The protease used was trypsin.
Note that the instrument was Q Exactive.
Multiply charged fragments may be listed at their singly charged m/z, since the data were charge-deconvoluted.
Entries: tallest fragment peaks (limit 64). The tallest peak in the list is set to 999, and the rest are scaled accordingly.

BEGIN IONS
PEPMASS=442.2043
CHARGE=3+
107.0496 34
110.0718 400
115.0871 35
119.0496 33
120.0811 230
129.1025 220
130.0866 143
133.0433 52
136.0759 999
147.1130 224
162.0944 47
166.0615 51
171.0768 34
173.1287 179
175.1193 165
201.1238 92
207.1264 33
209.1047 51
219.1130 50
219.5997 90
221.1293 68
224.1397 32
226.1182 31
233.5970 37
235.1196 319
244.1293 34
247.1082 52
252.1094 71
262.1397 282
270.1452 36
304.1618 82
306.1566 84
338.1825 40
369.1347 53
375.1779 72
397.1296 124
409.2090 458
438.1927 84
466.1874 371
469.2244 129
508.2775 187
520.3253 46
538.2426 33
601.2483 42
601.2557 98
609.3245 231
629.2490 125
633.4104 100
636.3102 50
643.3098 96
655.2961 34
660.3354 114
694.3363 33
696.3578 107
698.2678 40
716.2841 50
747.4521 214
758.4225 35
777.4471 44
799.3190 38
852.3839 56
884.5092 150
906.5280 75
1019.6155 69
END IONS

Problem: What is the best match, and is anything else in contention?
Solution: PHAC[Carbamidomethyl]YSTVFDK
Confidence in the match: very high, 99%
Lower-ranked matches: none found

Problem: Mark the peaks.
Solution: Imm-H 110.0718 | Imm-F 120.0811 | y1-18 129.1025 | y1-17 130.0866 | Imm-C(cam) 133.0433 | Imm-Y 136.0759 | y1 147.1130 | int(TV-28) 173.1287 | int(TV) 201.1238 | a2 207.1264 | int(HA) 209.1047 | b4^2 233.5970 | b2 235.1196 | y2-18 244.1293 | y2 262.1397 | b3 306.1566 | int(HAC[Carbamidomethyl]) 369.1347 | y3 409.2090 | a4 438.1927 | b4 466.1874 | y4 508.2775 | a5 601.2557 | y5 609.3245 | b5 629.2490 | y6 696.3578 | b6-18 698.2678 | b6 716.2841 | b7-18 799.3190

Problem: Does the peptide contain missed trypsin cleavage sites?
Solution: No.

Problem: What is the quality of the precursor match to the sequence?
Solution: The computed m/z is 442.2045; the error is therefore -0.5 ppm.

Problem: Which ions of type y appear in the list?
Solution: y1, y2, y3, y4, y5 and y6.

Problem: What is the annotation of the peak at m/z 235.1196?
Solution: m/z: 235.1196 | Ion: b2 | Description: the first 2 residues (PH), charge 1+